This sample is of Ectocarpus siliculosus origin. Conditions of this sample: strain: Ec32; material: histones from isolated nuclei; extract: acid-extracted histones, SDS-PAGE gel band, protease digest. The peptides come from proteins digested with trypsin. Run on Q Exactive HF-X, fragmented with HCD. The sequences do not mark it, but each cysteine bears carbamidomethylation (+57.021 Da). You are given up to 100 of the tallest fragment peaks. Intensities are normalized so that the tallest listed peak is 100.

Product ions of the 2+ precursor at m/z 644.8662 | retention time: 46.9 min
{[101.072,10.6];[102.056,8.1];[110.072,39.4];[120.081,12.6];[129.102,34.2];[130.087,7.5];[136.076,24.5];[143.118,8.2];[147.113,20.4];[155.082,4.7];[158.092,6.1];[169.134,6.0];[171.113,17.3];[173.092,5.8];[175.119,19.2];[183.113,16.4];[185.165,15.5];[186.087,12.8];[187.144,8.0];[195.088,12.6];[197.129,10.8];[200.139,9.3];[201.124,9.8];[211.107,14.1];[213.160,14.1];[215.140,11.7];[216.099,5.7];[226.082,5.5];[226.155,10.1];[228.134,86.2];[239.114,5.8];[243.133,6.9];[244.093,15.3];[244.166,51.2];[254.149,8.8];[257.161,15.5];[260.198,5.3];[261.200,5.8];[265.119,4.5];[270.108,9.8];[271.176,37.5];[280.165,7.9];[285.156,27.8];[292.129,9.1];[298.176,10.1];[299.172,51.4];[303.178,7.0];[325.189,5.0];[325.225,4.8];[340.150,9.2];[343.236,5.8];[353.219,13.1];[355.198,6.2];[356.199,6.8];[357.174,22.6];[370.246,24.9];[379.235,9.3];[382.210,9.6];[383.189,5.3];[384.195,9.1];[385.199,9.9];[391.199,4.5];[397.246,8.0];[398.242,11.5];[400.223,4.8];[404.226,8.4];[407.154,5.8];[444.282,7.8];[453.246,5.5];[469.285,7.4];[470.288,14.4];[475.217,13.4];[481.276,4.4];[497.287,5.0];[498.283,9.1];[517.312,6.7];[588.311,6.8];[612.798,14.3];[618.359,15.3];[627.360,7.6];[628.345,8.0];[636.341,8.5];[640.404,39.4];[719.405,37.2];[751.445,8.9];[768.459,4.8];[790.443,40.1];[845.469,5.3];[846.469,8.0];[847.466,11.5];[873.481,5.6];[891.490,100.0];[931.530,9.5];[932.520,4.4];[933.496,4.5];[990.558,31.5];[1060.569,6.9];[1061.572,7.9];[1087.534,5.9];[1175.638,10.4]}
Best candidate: LGGAVTATTLTGAR, 99%
Formula: C54H97N17O19 | Theoretical neutral mass: 1287.7147 Da | Intensity explained: 41% | Cleavages seen: 12 of 13 | Precursor neutral mass: 1287.718 Da | Stretches of unproven order: G12-A13
Peak assignments: a2 = 143.118; y1-NH3 = 158.092; b2 = 171.113; y1 = 175.119; internal-GGA = 186.087; a3 = 200.139; b3 = 228.134; a4 = 271.176; internal-GGAV = 285.156; b4 = 299.172; y3 = 303.178; a5 = 370.246; b5 = 398.242; y4 = 404.226; b6-H2O = 481.276; y5 = 517.312; y6 = 618.359; y7 = 719.405; y8 = 790.443; y9-H2O = 873.481; y9 = 891.490; y10 = 990.558; y13 = 1175.638
Likely interfering peptide: LNEYQPVTVPK/2 at m/z 644.35, with y1 = 147.113; y2 = 244.166; y3 = 343.236; y4 = 444.282; y6 = 640.404; y7 = 768.459; y8 = 931.530; y9 = 1060.569